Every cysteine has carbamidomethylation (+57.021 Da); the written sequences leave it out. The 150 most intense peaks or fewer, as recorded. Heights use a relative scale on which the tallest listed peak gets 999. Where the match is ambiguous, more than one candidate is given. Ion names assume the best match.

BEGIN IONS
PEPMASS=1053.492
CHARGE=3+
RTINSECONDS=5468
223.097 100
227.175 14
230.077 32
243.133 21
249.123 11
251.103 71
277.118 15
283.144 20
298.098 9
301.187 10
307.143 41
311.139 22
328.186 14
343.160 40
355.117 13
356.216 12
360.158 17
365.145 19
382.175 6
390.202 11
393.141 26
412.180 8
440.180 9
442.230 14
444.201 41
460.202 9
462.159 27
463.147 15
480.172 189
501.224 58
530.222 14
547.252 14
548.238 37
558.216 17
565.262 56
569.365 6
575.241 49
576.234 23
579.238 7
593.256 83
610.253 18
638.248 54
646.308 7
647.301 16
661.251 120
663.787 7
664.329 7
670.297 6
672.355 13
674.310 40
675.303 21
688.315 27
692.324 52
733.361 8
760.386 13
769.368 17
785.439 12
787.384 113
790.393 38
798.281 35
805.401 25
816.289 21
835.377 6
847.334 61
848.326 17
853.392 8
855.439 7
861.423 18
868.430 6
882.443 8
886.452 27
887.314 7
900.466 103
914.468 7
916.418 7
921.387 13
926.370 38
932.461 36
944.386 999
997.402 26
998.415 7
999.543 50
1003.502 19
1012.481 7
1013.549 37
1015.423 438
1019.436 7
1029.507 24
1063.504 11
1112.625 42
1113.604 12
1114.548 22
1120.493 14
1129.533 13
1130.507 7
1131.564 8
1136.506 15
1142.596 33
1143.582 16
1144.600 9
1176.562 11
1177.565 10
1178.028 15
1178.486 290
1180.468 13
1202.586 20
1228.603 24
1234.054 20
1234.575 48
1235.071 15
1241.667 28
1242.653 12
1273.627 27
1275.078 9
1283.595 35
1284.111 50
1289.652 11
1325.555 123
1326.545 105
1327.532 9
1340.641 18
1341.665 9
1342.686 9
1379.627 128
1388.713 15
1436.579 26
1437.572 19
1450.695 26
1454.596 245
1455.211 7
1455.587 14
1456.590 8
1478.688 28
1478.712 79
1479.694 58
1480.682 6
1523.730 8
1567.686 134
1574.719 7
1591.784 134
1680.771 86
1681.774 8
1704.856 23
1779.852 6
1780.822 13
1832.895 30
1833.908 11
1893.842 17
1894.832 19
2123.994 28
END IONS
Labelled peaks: y2 +CK 307.143; y3 +H 444.201; y4 +G 501.224; y5 +C 661.251; y6 +W 847.334; y7 +P 944.386; y8 +A 1015.423; y9 +Y 1178.486; y10 +F 1325.555; y11 +E 1454.596; y12 +I 1567.686; y13 +L 1680.771; y17 2123.994; y21 2+ 1283.595; b2 +SY 251.103; b3 +N 365.145; b4 +D 480.172; b5 +I 593.256; b6 +V 692.324; b7 +L 805.401; b10 +DDT 1136.506; b12 +KD 1379.627; b13 +V 1478.712; b14 +L 1591.784; b15 +I 1704.856; y11-H2O 1436.579; b4-H2O 462.159; b4-NH3 463.147; b5-H2O 575.241; b5-NH3 576.234; b6-H2O 674.310; b6-NH3 675.303; a5 565.262; a6 664.329; a13 1450.695; internal-LI 227.175; internal-ND 230.077; internal-IE 243.133; internal-EF-CO 249.123; internal-EF 277.118; internal-FY-CO 283.144; internal-HC 298.098; internal-FY 311.139; internal-DIV 328.186; internal-NDI 343.160; internal-CGH 355.117; internal-LIE 356.216; internal-FYA 382.175; internal-IEF 390.202; internal-YND 393.141; internal-EFY 440.180; internal-NDIV 442.230; internal-DDTK 460.202; internal-PWCGH 638.248; internal-PWCGHC 798.281; y11-H2O 13C 1437.572; y13 13C 1681.774
Likeliest peptide: SYNDIVLDDTKDVLIEFYAPWCGHCK - 99%
Explained intensity: 69%
Backbone bonds with an ion: 21 of 25
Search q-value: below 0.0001
From protein: Protein disulfide-isomerase (SMACR_00384, A0A8S8ZR77)
Precursor neutral mass: 3157.454 Da
Residues the ladder does not order: S1-Y2, K11-D12, C25-K26

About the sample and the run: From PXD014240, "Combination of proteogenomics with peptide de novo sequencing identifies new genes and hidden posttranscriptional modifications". Sample species: Sordaria macrospora. Sample details: strain: R19027 (wild type); genotype: wild type; genome: PRJNA391581; material: mycelium; time: 7 days; medium: BMM liquid medium; method: trypsin digestion, pH 8. The enzyme used for digestion was trypsin.